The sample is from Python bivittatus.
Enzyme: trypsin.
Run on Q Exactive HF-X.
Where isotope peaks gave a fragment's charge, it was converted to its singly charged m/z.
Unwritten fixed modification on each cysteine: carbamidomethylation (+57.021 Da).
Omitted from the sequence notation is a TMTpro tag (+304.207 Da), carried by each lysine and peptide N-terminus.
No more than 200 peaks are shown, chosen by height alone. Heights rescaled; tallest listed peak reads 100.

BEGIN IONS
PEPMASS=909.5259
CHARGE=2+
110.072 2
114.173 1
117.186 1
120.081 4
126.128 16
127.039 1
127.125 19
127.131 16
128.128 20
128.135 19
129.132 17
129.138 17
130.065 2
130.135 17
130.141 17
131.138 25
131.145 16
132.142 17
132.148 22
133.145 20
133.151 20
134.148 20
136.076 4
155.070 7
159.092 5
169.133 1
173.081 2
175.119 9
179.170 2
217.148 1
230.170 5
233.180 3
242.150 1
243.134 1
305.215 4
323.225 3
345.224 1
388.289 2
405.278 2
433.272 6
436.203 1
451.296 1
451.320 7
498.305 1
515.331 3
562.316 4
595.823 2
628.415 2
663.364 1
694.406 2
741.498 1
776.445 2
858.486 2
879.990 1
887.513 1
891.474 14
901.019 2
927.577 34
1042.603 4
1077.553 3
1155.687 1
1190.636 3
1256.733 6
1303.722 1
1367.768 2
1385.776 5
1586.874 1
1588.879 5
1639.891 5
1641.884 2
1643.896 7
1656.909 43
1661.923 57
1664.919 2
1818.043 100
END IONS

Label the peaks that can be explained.
175.119,y1
345.224,y3
515.331,y5
628.415,y6
741.498,y7
927.577,y8
1042.603,y9
1155.687,y10
1256.733,y11
1385.776,y12
433.272,b1
562.316,b2
663.364,b3
776.445,b4
891.474,b5
1077.553,b6
1190.636,b7
1303.722,b8
498.305,y5-NH3
1367.768,y12-H2O
405.278,a1
901.019,parent-NH3++
1818.043,parent
242.150,int(GLA)
159.092,imm. W
305.215,intact tag
126.128,reporter
127.125,reporter
127.131,reporter
128.128,reporter
128.135,reporter
129.132,reporter
129.138,reporter
130.135,reporter
130.141,reporter
131.138,reporter
131.145,reporter
132.142,reporter
132.148,reporter
133.145,reporter
133.151,reporter
134.148,reporter

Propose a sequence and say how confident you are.
1) QETIDWLLGLAVR	99%

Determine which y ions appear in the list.
y1, y3, y5, y6, y7, y8, y9, y10, y11 and y12.

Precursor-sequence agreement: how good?
The deviation from the calculated m/z of 909.5259 is 0.0 ppm.

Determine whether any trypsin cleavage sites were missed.
Missed cleavages: none.

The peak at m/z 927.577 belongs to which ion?
m/z 927.577 is y8: the last 8 residues (WLLGLAVR), charge 1+.